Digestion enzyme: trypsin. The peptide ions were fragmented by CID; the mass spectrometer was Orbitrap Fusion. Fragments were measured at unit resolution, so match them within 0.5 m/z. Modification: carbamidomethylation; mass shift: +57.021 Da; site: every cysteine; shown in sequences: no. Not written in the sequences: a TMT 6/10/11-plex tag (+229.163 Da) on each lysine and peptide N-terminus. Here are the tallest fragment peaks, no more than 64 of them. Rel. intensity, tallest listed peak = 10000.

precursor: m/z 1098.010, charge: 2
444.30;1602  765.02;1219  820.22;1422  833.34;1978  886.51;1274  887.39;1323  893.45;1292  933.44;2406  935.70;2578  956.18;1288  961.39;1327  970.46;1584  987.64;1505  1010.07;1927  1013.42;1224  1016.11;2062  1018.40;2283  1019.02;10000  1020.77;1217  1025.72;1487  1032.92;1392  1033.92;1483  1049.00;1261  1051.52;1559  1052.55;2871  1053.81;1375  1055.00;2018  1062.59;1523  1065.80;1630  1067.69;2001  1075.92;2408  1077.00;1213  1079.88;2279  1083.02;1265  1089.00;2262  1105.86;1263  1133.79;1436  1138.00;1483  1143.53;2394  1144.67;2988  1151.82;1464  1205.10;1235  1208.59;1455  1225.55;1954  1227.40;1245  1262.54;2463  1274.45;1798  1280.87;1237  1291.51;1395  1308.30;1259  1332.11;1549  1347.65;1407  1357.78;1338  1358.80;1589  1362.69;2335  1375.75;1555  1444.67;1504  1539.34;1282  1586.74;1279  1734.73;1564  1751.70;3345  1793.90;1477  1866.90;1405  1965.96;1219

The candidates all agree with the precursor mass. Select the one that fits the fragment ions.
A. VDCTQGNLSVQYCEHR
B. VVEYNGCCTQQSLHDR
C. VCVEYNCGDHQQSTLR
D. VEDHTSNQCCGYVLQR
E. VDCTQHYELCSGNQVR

Best fit: E

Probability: 0.99
Peak identities: {"y7": 820.22, "y8": 933.44, "y9": 1062.59, "y10": 1225.55, "y11": 1362.69, "y14": 1751.70, "y15": 1866.90, "b2": 444.30, "b5": 833.34, "b6": 970.46, "b8": 1262.54, "b9": 1375.75, "b13": 1793.90, "b14++": 961.39, "y14-NH3": 1734.73, "a9": 1347.65, "p-H2O++": 1089.00}